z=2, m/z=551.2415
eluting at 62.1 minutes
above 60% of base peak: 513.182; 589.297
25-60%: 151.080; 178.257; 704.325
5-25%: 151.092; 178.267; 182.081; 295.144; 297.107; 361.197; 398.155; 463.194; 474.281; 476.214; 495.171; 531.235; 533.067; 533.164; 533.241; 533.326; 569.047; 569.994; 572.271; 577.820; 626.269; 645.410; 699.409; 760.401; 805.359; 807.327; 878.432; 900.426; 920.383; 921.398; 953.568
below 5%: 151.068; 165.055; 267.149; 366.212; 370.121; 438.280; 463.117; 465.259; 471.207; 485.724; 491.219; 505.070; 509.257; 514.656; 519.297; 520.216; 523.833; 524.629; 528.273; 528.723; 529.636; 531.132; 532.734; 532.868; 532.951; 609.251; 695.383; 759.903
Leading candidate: AEFQIDDTY (confidence 98%)
PTMs: none; Mass error: +2.0 ppm; Cleavages seen: 4 of 8; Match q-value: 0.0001; Protein match: GTP-binding protein 1 (GTPBP1, O00178); Residues: 395-403; Species: Homo sapiens; Observed mass: 1100.468 Da; Order taken from the database: A1-Q4, D7-T8
Fragment matches:
y(1)	182.081
y(3)	398.155
b(4)	476.214
y(4)-H2O	495.171
y(4)	513.182
b(5)-NH3	572.271
b(5)	589.297
y(5)	626.269
b(6)	704.325

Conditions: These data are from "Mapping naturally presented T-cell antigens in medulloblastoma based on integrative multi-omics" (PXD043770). The sample originates from Homo sapiens. The sample: material: brain tumor tissue; clinical group: medulloblastoma; extract: HLA class I immunoprecipitation (W6/32). Data were acquired on peptides that had not been treated with a protease. MS/MS on Orbitrap Fusion Lumos, fragmentation by CID.